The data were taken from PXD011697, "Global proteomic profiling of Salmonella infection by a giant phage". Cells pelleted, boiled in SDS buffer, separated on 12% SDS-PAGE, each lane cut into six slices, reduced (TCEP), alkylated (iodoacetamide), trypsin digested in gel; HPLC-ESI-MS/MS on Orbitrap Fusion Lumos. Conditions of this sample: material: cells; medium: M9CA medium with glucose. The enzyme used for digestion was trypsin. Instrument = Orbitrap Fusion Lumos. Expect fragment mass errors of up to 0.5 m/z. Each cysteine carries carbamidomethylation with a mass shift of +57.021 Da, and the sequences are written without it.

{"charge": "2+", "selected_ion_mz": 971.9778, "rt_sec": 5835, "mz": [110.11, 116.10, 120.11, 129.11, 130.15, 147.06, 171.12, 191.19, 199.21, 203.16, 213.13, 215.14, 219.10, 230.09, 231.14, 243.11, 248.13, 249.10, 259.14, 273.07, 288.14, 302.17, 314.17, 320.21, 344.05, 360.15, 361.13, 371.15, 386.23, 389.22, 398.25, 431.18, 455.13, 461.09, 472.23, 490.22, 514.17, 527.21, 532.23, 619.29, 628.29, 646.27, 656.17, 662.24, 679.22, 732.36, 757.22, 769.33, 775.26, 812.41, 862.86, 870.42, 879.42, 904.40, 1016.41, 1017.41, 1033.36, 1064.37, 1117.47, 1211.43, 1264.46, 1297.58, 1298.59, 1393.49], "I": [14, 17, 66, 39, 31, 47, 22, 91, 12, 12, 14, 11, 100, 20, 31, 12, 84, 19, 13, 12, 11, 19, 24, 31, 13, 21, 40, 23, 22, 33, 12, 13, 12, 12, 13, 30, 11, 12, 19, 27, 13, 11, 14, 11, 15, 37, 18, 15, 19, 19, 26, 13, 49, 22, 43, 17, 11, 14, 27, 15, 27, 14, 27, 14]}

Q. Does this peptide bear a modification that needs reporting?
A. The answer is yes: methylation on E5.

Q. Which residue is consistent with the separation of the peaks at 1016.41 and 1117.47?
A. Gap: 101.06 | Match: threonine (T) | Residue mass: 101.05

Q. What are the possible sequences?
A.
  AFTSE(+14.02)EFTHFLEELTK (confidence 85%)

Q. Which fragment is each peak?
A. 147.06: y(1), 248.13: y(2), 361.13: y(3), 490.22: y(4), 619.29: y(5), 732.36: y(6), 879.42: y(7), 1016.41: y(8), 1117.47: y(9), 1264.46: y(10), 812.41: y(13)++, 862.86: y(14)++, 219.10: b(2), 320.21: b(3), 679.22: b(6), 1064.37: b(9), 1211.43: b(10), 129.11: y(1)-H2O, 230.09: y(2)-H2O, 472.23: y(4)-H2O, 302.17: b(3)-H2O, 389.22: b(4)-H2O, 532.23: b(5)-H2O, 191.19: a(2), 110.11: immonium H, 120.11: immonium F, 1017.41: y(8) 13C

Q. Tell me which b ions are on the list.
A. b2, b3, b6, b9 and b10.

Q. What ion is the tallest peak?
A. m/z 219.10 is labelled b(2), which refers to the first 2 residues (AF), charge 1+.

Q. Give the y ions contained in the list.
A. y1, y2, y3, y4, y5, y6, y7, y8, y9, y10, y13 and y14.